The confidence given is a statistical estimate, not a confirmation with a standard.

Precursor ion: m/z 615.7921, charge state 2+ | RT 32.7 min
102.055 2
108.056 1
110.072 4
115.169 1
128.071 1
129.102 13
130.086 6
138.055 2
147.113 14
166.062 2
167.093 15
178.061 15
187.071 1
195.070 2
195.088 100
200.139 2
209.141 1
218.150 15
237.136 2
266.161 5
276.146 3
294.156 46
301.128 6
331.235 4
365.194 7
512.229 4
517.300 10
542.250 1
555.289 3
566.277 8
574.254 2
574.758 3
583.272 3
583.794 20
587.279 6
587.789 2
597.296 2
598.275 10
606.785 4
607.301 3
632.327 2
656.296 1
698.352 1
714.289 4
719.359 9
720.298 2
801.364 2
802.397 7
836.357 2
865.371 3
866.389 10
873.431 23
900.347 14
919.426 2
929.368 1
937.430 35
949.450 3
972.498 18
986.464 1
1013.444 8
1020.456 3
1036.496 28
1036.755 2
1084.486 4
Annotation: [(147.113, "y(1)"), (218.150, "y(2)"), (331.235, "y(3)"), (517.300, "y(5)"), (632.327, "y(6)"), (719.359, "y(7)"), (866.389, "y(8)"), (937.430, "y(9)"), (1036.496, "y(10)"), (587.279, "y(11) 2+"), (195.088, "b(2)"), (294.156, "b(3)"), (365.194, "b(4)"), (512.229, "b(5)"), (714.289, "b(7)"), (900.347, "b(9)"), (1013.444, "b(10)"), (1084.486, "b(11)"), (129.102, "y(1)-H2O"), (130.086, "y(1)-NH3"), (200.139, "y(2)-H2O"), (802.397, "y(8)-CH4SO"), (873.431, "y(9)-CH4SO"), (919.426, "y(9)-H2O"), (972.498, "y(10)-CH4SO"), (276.146, "b(3)-H2O"), (836.357, "b(9)-CH4SO"), (167.093, "a(2)"), (266.161, "a(3)"), (583.794, "precursor-CH4SO 2+"), (606.785, "precursor-H2O 2+"), (187.071, "int GE"), (209.141, "int HV-CO"), (237.136, "int HV"), (102.055, "imm. E"), (110.072, "imm. H")]
Peptide: GHVAM(ox)SDGEIAK
Reliability: 0.99
Formula: C50H83N15O19S | Mass error: -1.1 ppm | From protein: S-adenosylmethionine synthase (metK, A0A415NB43) | Residues: 343-354 | Precursor neutral mass: 1229.570 Da | Residues whose order the peaks leave open: G8-E9

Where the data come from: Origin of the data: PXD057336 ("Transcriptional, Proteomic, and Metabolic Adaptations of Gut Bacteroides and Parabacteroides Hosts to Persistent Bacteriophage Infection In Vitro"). The proteins had been digested by trypsin. MS2 spectra: HCD, acquired on Orbitrap Exploris 480.